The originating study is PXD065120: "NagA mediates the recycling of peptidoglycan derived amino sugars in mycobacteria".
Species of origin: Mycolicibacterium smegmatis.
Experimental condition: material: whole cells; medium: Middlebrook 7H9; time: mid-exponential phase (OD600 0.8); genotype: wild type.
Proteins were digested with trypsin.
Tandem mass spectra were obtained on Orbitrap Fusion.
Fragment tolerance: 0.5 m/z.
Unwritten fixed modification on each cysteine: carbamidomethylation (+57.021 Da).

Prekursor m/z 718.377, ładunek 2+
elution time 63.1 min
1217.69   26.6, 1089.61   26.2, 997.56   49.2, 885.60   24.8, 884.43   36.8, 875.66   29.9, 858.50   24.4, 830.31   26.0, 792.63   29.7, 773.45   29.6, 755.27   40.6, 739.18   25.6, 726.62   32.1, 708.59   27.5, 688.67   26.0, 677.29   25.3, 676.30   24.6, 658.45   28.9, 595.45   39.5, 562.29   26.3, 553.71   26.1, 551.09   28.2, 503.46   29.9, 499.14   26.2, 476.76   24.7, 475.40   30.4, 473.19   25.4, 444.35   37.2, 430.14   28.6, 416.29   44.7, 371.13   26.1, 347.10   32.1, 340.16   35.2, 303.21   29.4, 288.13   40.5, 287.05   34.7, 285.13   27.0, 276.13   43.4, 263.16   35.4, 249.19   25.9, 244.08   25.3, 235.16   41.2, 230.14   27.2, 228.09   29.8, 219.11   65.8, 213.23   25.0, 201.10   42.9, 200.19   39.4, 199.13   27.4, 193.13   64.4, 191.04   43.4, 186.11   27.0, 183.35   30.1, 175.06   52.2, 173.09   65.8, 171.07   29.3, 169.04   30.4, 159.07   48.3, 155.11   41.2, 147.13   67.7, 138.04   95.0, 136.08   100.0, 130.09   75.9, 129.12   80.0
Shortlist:
1. AM[Oxidation]GADVTVLSQSLK: 99%
Mods: oxidation on M2 | Formula: C60H106N16O22S | Calculated monoisotopic mass: 1434.7388 Da | Share of listed intensity explained: 24% | Bonds covered: 6 of 13 | Taxon: Mycolicibacterium smegmatis | Order taken from the database: A1-M2, A4-V6, T7-L9, Q11-L13
Peak annotations: 129.12: y1-H2O, 147.13: y1, 191.04: a2, 201.10: b2-H2O, 219.11: b2, 276.13: b3, 347.10: b4 or y3, 475.40: y4, 562.29: y5, 658.45: y6-NH3, 858.50: y8-NH3, 875.66: y8, 1089.61: y10 or b11, 1217.69: y12